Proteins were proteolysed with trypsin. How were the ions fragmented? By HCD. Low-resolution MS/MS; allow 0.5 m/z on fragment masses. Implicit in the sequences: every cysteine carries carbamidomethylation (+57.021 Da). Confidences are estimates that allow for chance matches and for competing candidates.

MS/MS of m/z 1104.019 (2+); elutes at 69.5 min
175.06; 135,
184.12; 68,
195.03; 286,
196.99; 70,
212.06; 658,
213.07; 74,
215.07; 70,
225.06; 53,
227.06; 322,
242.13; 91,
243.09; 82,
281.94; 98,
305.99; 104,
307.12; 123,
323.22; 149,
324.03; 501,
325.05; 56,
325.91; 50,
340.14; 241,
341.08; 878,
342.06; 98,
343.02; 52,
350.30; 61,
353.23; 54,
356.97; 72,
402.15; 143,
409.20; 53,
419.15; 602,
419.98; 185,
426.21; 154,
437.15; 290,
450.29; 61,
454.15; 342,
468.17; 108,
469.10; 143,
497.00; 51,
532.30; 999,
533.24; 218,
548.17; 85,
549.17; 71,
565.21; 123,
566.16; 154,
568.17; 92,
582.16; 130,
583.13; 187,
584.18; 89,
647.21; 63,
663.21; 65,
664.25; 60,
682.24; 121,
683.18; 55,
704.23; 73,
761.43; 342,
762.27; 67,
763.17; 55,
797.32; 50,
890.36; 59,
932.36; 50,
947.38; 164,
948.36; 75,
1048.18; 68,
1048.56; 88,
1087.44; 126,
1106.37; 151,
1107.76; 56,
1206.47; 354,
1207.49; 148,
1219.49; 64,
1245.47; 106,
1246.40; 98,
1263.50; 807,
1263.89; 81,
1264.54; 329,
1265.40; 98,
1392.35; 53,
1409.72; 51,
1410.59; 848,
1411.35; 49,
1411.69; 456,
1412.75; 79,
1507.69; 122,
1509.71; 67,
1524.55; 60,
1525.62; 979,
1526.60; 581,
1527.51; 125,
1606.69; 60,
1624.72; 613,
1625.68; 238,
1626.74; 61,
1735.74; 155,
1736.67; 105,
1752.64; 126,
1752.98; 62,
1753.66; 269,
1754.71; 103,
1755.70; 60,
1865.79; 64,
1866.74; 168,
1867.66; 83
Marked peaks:
* 175.06 = y1 +R
* 419.15 = y3 +PF
* 532.30 = y4 +I
* 647.21 = y5 +D
* 704.23 = y6 +G
* 761.43 = y7 +G
* 890.36 = y8 +E
* 947.38 = y9 +G
* 1048.56 = y10 +T
* 1206.47 = y12 +TG
* 1263.50 = y13 +G
* 1410.59 = y14 +F
* 1525.62 = y15 +D
* 1624.72 = y16 +V
* 1753.66 = y17 +Q(+0.98)
* 1866.74 = y18 +L
* 212.06 = b2 +NP
* 341.08 = b3 +E
* 454.15 = b4 +L
* 583.13 = b5 +Q(+0.98)
* 682.24 = b6 +V
* 797.32 = b7 +D
* 402.15 = y3-17
* 1087.44 = y11-18
* 1245.47 = y13-18
* 1507.69 = y15-18
* 1606.69 = y16-18
* 1735.74 = y17-18
* 195.03 = b2-17
* 324.03 = b3-17
* 437.15 = b4-17
* 565.21 = b5-18
* 566.16 = b5-17
* 184.12 = a2
* 426.21 = a4
* 419.98 = y3 iso1
* 533.24 = y4 iso1
* 584.18 = b5 iso1
* 683.18 = b6 iso1
* 762.27 = y7 iso1
* 948.36 = y9 iso1
* 1207.49 = y12 iso1
* 1246.40 = y13-18 iso1
* 1526.60 = y15 iso1
* 1625.68 = y16 iso1
* 1754.71 = y17 iso1
* 1867.66 = y18 iso1
First choice: NPELQ(+0.98)VDFGTGTGEGGDIPFR, 98%
Calculated monoisotopic mass: 2206.0178 Da; Intensity explained: 71%; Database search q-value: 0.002; Residues the ladder does not order: N1-P2, T10-G11, P19-F20